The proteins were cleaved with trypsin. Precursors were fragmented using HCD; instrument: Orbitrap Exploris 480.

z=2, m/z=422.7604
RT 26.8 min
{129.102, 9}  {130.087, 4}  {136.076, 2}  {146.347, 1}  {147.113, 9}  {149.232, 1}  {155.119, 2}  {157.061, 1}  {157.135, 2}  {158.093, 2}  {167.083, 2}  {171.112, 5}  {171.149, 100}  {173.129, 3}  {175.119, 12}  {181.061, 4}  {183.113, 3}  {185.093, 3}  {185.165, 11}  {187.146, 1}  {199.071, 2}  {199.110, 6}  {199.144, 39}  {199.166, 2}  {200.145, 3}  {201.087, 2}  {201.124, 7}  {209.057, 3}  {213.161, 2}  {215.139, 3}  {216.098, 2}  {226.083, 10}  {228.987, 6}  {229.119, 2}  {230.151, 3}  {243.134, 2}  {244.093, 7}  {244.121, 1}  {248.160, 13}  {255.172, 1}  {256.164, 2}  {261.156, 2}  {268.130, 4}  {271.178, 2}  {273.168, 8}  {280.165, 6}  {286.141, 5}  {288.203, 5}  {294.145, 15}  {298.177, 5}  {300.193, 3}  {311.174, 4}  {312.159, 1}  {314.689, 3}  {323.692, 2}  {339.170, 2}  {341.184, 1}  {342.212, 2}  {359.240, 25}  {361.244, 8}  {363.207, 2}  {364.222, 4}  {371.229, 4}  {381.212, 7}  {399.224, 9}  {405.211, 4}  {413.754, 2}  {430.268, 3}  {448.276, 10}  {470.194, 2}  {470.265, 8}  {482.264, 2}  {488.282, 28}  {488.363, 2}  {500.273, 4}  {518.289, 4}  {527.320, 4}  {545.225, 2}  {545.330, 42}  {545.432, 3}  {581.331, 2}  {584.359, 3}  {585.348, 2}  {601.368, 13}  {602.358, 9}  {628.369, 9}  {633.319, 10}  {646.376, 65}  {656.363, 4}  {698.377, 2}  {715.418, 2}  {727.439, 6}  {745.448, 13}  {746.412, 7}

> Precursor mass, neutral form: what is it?
It is 843.506 Da, since (m/z − 1.00728) × 2 gives that value.

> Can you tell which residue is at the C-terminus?
Lysine (K)

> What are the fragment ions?
* 129.10 = y1-H2O
* 130.09 = y1-NH3
* 147.11 = y1
* 167.08 = PS-H2O internal
* 171.11 = TP-CO internal
* 171.15 = a2
* 173.13 = VT-CO internal
* 183.11 = VT-H2O internal
* 185.09 = PS internal
* 199.11 = TP internal
* 199.14 = b2
* 200.15 = b2+i
* 201.12 = VT internal
* 215.14 = LT internal
* 230.15 = y2-H2O
* 248.16 = y2
* 268.13 = TPS-H2O internal
* 273.17 = y5^2
* 280.17 = VTP-H2O internal
* 286.14 = TPS internal
* 298.18 = VTP internal
* 300.19 = b3
* 314.69 = y6-H2O^2
* 323.69 = y6^2
* 361.24 = y3
* 364.22 = y7-H2O^2
* 399.22 = TPSL internal
* 413.75 = p-H2O^2
* 430.27 = y4-H2O
* 448.28 = y4
* 527.32 = y5-H2O
* 545.33 = y5
* 628.37 = y6-H2O
* 646.38 = y6
* 727.44 = y7-H2O
* 745.45 = y7

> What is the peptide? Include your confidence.
VVTPSLTK
Chance of being right: 99%